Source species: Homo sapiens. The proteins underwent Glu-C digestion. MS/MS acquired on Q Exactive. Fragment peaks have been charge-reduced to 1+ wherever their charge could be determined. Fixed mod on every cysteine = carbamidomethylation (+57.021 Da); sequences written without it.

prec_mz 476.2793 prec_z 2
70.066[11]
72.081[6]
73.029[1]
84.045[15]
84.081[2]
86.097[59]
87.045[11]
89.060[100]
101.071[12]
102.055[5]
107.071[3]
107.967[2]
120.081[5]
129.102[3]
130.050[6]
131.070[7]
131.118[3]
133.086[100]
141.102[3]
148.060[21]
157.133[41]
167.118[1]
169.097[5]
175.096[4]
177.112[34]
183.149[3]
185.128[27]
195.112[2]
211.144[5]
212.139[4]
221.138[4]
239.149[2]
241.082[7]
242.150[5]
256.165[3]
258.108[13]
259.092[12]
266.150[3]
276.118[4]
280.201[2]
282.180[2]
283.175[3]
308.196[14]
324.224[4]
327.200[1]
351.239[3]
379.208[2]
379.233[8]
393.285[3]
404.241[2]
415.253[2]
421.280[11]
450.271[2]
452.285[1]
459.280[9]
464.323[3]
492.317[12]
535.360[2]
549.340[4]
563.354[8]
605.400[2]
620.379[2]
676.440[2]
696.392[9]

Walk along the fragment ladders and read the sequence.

The precursor appears at m/z 476.2793 with charge 2+; its neutral mass is 950.544 Da.

y series read C-terminus first; origin at water plus a proton (19.018):
y1 148.060: +129.042 = E
y2 276.118: +128.058 = Q
y? 696.392: +420.274 = a gap of unknown composition
Delta mass, final y ion to intact peptide (MH+): 255.16 = a gap that may be R + V (this step gives no order)

b ladder, read from the N-terminal end, beginning with a proton (1.007):
b2 185.128: +184.121 = a gap that may be A + L/I (this step gives no order)
b3 256.165: +71.037 = A
b5 450.271: +194.106 = tentatively P + P
b6 563.354: +113.083 = L/I
b7 676.440: +113.086 = L/I
Delta (MH+ - H2O - last b): 257.10 = a gap that may be A + W, or C(+57.02) + P, or E + Q (this step gives no order)

Reading, N- to C-terminus: <184.121>A<194.106>LLQE (unresolved stretches are given as masses). L = Leu or Ile.

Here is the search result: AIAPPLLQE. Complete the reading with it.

Gap 184.121 -> AI (184.121)
Gap 194.106 -> PP (194.106)
Total: 950.544 Da calculated, 950.544 Da from the precursor.

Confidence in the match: 0.99
Fragment ions: imm(P) 70.07, imm(E-H2O) 84.05, imm(L/I) 86.10, imm(Q) 101.07, imm(E) 102.06, y1-H2O 130.05, y1 148.06, a2 157.13, b2-H2O 167.12, b2 185.13, b3 256.17, y2-H2O 258.11, y2-NH3 259.09, internal APP 266.15, y2 276.12, internal IAP 282.18, internal PPL 308.20, internal IAPP 379.23, internal PPLL 421.28, b5 450.27, internal PLLQ 452.29, a6 535.36, internal PPLLQ 549.34, b6 563.35, b7 676.44, y6 696.39